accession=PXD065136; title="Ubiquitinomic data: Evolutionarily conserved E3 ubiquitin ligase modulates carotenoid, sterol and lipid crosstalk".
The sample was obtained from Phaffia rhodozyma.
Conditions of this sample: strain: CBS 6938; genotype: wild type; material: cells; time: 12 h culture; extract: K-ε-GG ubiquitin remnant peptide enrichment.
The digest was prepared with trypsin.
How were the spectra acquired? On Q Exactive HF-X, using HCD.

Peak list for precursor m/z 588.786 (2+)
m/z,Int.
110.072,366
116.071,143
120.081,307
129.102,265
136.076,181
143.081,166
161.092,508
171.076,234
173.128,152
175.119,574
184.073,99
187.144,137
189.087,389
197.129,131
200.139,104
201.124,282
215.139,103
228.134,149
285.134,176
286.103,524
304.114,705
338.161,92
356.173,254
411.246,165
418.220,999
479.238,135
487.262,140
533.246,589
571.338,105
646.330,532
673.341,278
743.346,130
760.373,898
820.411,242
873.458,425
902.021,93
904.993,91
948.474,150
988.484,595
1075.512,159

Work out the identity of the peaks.
a2 161.092, b2-H2O 171.076, y1 175.119, b2 189.087, internal-LN-CO 200.139, internal-LN 228.134, b3-H2O 286.103, b3 304.114, y3 418.220, y4 533.246, y5 646.330, y6-NH3 743.346, y6 760.373, y7 873.458, y8 988.484, y9 1075.512

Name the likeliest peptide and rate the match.
#1 TSDLNLDGWR 99%

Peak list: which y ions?
y1, y3, y4, y5, y6, y7, y8 and y9.

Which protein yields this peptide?
Phosphoribosylformylglycinamidine synthase (A0A0F7SFA4), residues 425 to 434.

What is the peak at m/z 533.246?
Ion: y4. m/z: 533.246. Corresponds to the last 4 residues (DGWR), charge 1+.

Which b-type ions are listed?
b2 and b3.